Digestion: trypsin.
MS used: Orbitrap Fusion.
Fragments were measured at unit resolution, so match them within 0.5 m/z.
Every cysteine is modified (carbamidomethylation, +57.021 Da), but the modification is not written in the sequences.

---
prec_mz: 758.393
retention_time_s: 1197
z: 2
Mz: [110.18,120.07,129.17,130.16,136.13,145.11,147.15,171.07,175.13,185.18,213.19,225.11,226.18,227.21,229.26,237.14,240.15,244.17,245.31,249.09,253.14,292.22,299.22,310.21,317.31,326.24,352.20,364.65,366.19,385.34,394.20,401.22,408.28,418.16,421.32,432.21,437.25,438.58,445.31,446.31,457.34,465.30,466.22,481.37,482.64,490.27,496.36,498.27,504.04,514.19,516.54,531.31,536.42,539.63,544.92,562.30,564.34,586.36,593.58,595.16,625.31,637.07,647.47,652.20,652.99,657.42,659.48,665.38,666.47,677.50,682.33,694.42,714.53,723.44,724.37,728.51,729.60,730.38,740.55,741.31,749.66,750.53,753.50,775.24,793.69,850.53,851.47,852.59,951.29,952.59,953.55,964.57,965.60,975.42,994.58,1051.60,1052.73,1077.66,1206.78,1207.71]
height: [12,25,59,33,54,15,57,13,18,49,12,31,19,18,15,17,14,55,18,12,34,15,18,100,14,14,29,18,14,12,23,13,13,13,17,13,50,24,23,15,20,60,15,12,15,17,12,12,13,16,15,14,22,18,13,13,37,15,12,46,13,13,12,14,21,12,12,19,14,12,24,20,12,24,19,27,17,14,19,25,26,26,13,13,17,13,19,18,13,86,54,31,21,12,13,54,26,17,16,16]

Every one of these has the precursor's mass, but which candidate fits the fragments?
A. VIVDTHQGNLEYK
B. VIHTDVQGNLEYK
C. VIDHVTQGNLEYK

VIDHVTQGNLEYK, candidate C. Counting the matched b and y ions gives 16 for A, 15 for B and 20 for C.

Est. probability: 99%
Ions assigned: {"110.18": "immonium H", "129.17": "y(1)-H2O", "136.13": "immonium Y", "147.15": "y(1)", "185.18": "a(2)", "213.19": "b(2)", "292.22": "y(2)-H2O", "310.21": "y(2)", "465.30": "b(4)", "466.22": "b(4) M+1", "536.42": "a(5)", "564.34": "b(5)", "595.16": "y(10)++", "647.47": "b(6)-H2O", "665.38": "b(6)", "723.44": "y(6)", "749.66": "precursor-H2O++", "850.53": "b(8)", "851.47": "y(7)", "952.59": "y(8)", "953.55": "y(8) M+1", "964.57": "b(9)", "965.60": "b(9) M+1", "1051.60": "y(9)", "1052.73": "y(9) M+1", "1077.66": "b(10)"}